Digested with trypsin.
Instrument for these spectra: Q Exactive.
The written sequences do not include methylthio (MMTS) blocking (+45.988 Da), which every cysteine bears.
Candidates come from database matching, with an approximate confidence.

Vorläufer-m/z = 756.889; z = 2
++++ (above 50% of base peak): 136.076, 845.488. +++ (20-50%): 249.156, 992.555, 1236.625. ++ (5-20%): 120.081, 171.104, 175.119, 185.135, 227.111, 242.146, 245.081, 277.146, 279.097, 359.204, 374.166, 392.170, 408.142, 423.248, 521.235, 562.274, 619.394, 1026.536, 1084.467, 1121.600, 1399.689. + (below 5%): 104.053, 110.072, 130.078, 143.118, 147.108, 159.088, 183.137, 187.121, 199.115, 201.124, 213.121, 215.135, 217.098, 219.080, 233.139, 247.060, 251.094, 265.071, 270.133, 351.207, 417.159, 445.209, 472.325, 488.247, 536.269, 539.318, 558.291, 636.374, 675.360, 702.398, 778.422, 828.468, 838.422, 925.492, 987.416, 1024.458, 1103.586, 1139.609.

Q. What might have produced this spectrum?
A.
1. IYDEFPEFALLR (prob. 0.99)

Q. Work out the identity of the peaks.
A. 175.119 [y1] | 472.325 [y4] | 619.394 [y5] | 845.488 [y7] | 423.248 [y7^2] | 992.555 [y8] | 1121.600 [y9] | 1236.625 [y10] | 1399.689 [y11] | 828.468 [y7-17] | 1103.586 [y9-18] | 249.156 [a2] | 279.097 [internal-YD] | 408.142 [internal-YDE] | 445.209 [internal-PEFA] | 558.291 [internal-PEFAL] | 120.081 [F immonium] | 136.076 [Y immonium]

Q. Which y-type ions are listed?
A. y1, y4, y5, y7, y8, y9, y10 and y11.